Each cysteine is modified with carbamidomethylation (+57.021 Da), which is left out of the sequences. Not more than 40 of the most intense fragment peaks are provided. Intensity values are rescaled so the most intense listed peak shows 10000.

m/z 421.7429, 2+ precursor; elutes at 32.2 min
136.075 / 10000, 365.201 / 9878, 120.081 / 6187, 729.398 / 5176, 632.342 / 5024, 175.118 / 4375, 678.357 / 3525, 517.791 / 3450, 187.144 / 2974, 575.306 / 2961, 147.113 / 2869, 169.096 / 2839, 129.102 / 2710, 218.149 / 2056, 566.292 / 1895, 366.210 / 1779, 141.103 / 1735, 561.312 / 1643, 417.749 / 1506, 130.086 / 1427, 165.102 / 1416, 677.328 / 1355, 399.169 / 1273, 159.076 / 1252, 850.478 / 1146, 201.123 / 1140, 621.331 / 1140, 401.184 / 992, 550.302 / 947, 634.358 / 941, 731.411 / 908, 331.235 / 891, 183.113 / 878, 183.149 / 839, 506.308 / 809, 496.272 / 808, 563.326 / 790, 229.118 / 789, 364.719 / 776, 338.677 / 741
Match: IPAM[+15.9949]T[-18.0106]IAK
P(correct): 90%
Chemical formula: C38H67N9O10S
Calculated monoisotopic mass: 841.4732 Da
Bonds covered: 6 of 7
Peaks accounted for:
136.075 / 10000 [none], 365.201 / 9878 [y7(2+)], 120.081 / 6187 [none], 729.398 / 5176 [y7], 632.342 / 5024 [y6], 175.118 / 4375 [none], 678.357 / 3525 [b7-18], 517.791 / 3450 [none], 187.144 / 2974 [none], 575.306 / 2961 [none], 147.113 / 2869 [y1], 169.096 / 2839 [none], 129.102 / 2710 [y1-18], 218.149 / 2056 [y2], 566.292 / 1895 [none], 366.210 / 1779 [none], 141.103 / 1735 [none], 561.312 / 1643 [y5], 417.749 / 1506 [none], 130.086 / 1427 [y1-17], 165.102 / 1416 [none], 677.328 / 1355 [none], 399.169 / 1273 [PAM[+15.9949]T[-18.0106] internal], 159.076 / 1252 [none], 850.478 / 1146 [none], 201.123 / 1140 [y2-17], 621.331 / 1140 [none], 401.184 / 992 [none], 550.302 / 947 [none], 634.358 / 941 [none], 731.411 / 908 [none], 331.235 / 891 [y3], 183.113 / 878 [none], 183.149 / 839 [a2], 506.308 / 809 [none], 496.272 / 808 [none], 563.326 / 790 [none], 229.118 / 789 [none], 364.719 / 776 [none], 338.677 / 741 [none]

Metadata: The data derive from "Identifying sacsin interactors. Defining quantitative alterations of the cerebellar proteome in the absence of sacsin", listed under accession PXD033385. Species listed for the study: Homo sapiens and Mus musculus. Sample conditions: strain: C57BL/6; material: cerebellum; genotype: Sacs knockout; extract: whole tissue lysate (8 M urea); method: Orbitrap Exploris 480. Proteins were proteolysed with trypsin. Fragmentation mode: HCD.